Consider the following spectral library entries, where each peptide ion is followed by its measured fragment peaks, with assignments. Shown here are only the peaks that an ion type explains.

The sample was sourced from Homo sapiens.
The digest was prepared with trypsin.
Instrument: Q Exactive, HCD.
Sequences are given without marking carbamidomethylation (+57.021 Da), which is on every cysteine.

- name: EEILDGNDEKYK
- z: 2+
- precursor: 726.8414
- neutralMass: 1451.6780
# mz|Relative intensity|label
129.1017|592|y_1-H2O
130.0858|101|y_1-NH3
136.0751|90|imm(Y)
147.1122|168|y_1
172.0711|47|int. GN
173.0552|33|int. DG
199.1794|124|int. IL-CO
201.1223|35|int. LD-CO
215.1377|72|int. EI-CO
217.0809|19|int. DE-CO
227.1745|44|int. IL
229.1170|47|int. LD
230.0760|48|int. ND
231.0965|610|a_2
240.1331|135|int. EK-H2O
241.0808|329|b_2-H2O
243.1319|29|int. EI
245.0751|49|int. DE
258.1426|32|int. EK
259.0912|999|b_2
287.0979|104|int. DGN
292.1648|41|y_2-H2O
310.1749|177|y_2
342.2013|48|int. ILD
354.1642|142|b_3-H2O
359.1170|23|int. NDE
372.1746|216|b_3
402.1227|78|int. DGND
416.1388|37|int. GNDE
420.2561|20|y_3-H2O
438.2688|117|y_3
467.2497|26|b_4-H2O
484.7161|19|y_8++
485.2639|27|b_4
541.2590|62|y_9++
549.3011|33|y_4-H2O
567.3116|102|y_4
597.8015|107|y_10++
600.2864|39|b_5
653.3184|21|y_11-H2O++
662.3250|26|y_11++
682.3398|58|y_5
717.8381|516|p-H2O++
796.3813|42|y_6
835.3949|20|y_7-H2O
836.3757|23|y_7-NH3
853.4016|392|y_7
950.4172|45|y_8-H2O
951.4061|57|y_8-NH3
968.4276|540|y_8
1063.4989|36|y_9-H2O
1064.4895|38|y_9-NH3
1081.5105|421|y_9
1194.5955|110|y_10
1306.5725|24|b_11
END
Probability: 0.99